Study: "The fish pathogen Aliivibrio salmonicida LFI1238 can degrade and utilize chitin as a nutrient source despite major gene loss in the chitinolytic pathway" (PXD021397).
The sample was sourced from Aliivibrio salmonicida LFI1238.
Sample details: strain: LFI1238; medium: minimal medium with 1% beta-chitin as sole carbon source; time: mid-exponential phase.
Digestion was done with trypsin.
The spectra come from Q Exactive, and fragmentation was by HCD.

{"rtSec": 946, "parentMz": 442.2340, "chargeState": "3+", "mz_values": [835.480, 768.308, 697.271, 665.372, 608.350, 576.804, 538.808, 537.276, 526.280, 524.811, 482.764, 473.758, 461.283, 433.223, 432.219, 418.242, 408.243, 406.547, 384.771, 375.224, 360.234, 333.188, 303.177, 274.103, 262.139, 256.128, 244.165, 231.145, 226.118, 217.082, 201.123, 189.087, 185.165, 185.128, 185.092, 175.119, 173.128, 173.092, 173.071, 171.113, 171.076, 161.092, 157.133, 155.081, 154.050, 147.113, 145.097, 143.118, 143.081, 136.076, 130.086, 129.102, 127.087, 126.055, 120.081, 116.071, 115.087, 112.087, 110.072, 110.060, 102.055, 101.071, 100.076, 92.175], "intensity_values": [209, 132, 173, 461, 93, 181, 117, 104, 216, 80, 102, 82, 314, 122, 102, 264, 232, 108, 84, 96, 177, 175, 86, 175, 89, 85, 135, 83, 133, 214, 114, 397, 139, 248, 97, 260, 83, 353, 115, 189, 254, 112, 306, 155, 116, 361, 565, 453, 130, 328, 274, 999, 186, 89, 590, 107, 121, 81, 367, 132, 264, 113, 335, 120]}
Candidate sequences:
* ATTSEGLGFTGRK: 99%
Modified residues: none; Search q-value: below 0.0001; Source protein: 2-C-methyl-D-erythritol 2,4-cyclodiphosphate synthase (ispF, B6EKL5); Location: 131-143; Protein's organism: Aliivibrio salmonicida; Neutral mass: 1323.680 Da; Order not fixed by the main ion series: A1-T2, G6-L7, G11-R12
Annotation: {"147.113": "y1 +K", "360.234": "y3 +GR", "461.283": "y4 +T", "231.145": "y4^2", "608.350": "y5 +F", "665.372": "y6 +G", "333.188": "y6^2", "835.480": "y8 +GL", "418.242": "y8^2", "482.764": "y9^2 +E", "526.280": "y10^2 +S", "576.804": "y11^2 +T", "173.092": "b2 +AT", "129.102": "y1-18", "130.086": "y1-17", "473.758": "y9-18^2", "155.081": "b2-18", "256.128": "b3-18", "145.097": "a2", "274.103": "internal SEG", "102.055": "imm E", "112.087": "imm R-17", "120.081": "imm F"}